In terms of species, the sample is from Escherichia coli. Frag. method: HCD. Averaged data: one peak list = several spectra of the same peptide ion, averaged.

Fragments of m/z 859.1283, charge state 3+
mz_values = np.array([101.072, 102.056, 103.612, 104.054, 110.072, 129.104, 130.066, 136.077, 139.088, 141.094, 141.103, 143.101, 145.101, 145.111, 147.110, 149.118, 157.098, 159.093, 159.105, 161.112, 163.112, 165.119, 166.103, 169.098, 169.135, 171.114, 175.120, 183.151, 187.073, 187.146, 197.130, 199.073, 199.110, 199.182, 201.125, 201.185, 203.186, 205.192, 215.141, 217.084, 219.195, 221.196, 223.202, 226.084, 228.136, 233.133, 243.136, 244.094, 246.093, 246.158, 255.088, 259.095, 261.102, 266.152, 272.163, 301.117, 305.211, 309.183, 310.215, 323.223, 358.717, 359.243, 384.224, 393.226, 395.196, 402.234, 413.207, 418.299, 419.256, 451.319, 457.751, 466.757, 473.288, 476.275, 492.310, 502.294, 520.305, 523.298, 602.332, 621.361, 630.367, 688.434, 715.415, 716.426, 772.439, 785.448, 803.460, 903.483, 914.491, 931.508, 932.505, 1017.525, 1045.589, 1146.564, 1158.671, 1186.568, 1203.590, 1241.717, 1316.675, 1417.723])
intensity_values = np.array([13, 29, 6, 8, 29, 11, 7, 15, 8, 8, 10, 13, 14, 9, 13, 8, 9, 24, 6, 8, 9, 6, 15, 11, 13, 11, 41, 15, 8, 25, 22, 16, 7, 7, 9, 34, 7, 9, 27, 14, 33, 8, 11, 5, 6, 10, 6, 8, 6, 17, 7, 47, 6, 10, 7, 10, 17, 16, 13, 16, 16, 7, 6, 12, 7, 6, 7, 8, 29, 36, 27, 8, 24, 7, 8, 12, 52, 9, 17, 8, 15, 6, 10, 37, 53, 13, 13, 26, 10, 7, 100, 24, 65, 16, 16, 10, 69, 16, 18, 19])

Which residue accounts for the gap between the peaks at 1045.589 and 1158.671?
The gap comes to 113.082. The residue that fits is leucine or isoleucine (L/I), residue mass 113.084.

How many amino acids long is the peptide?
21 amino acid residues.

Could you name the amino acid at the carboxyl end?
R = arginine.

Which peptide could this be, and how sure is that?
[iTRAQ8plex]-NTPVSELITLGENMGLENLAR
Confidence in the match: confident, 99%

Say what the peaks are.
932.51 b6, 1203.59 y11, 1045.59 b7, 772.44 y7, 520.31 b2, 175.12 y1, 716.43 b4, 419.26 b1, 102.06 immonium E, 215.14 internal-IT, 903.48 y8, 187.15 internal-IT-CO, 1017.53 y9, 473.29 y4, 197.13 internal-PV, 1417.72 y13, 1316.68 y12, 305.21 cleaved tag, 602.33 y5, 246.16 y2, 1146.56 y10, 1241.72 b9-H2O, 1158.67 b8, 199.07 internal-SE-H2O, 217.08 internal-SE, 785.45 b5-H2O, 803.46 b5, 169.14 internal-PV-CO, 502.29 b2-H2O, 171.11 internal-LG, 715.42 y6, 914.49 b6-H2O, 301.12 internal-GEN, 1186.57 y11-NH3, 104.05 immonium M, 187.07 internal-GE, 244.09 internal-EN, 492.31 a2, 413.21 internal-PVSE, 359.24 y3, 199.11 internal-TP, 272.16 internal-TLG, 688.43 a4, 246.09 internal-NM, 228.14 internal-NL, 243.14 internal-EL, 226.08 internal-EN-H2O

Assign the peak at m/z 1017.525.
Ion y9 is the peak at m/z 1017.525: the last 9 residues (NMGLENLAR), charge 1+.

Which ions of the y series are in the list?
y1, y2, y3, y4, y5, y6, y7, y8, y9, y10, y11, y12 and y13.

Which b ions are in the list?
b1, b2, b4, b5, b6, b7 and b8.